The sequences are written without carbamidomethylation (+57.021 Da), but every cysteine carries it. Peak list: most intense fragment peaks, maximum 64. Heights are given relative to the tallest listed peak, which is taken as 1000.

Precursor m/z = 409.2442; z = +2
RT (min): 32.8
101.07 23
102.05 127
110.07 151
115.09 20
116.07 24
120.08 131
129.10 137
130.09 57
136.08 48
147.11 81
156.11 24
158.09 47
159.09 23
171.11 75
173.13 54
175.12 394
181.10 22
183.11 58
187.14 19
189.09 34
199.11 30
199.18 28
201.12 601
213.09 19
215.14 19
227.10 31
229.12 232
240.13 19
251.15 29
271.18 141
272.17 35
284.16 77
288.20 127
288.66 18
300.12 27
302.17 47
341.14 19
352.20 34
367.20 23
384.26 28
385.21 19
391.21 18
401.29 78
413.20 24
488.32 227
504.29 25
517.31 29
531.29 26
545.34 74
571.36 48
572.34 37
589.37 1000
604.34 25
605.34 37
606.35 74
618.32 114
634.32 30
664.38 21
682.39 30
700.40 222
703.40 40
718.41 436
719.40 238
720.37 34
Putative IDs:
* VETSIIR 99%
Mods: none | Precursor error: +4.1 ppm | Explained intensity: 63%
Assigned peaks:
101.07 23 none
102.05 127 imm(E)
110.07 151 none
115.09 20 none
116.07 24 none
120.08 131 none
129.10 137 none
130.09 57 none
136.08 48 none
147.11 81 none
156.11 24 none
158.09 47 y1-17
159.09 23 none
171.11 75 none
173.13 54 none
175.12 394 y1
181.10 22 none
183.11 58 none
187.14 19 none
189.09 34 int(TS)
199.11 30 none
199.18 28 none
201.12 601 a2
213.09 19 none
215.14 19 none
227.10 31 none
229.12 232 b2
240.13 19 none
251.15 29 none
271.18 141 y2-17
272.17 35 none
284.16 77 none
288.20 127 y2
288.66 18 none
300.12 27 none
302.17 47 a3
341.14 19 none
352.20 34 none
367.20 23 none
384.26 28 y3-17
385.21 19 none
391.21 18 none
401.29 78 y3
413.20 24 none
488.32 227 y4
504.29 25 none
517.31 29 none
531.29 26 none
545.34 74 none
571.36 48 y5-18
572.34 37 y5-17
589.37 1000 y5
604.34 25 none
605.34 37 none
606.35 74 none
618.32 114 none
634.32 30 none
664.38 21 none
682.39 30 none
700.40 222 y6-18
703.40 40 none
718.41 436 y6
719.40 238 none
720.37 34 none

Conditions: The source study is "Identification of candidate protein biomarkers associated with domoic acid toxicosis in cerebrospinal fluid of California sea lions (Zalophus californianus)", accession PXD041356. Sample source (organism): Zalophus californianus. Sample conditions: material: cerebrospinal fluid; setting: stranded animals in rehabilitation, collected post-mortem. The digesting enzyme was trypsin. Recorded on Orbitrap Fusion Lumos.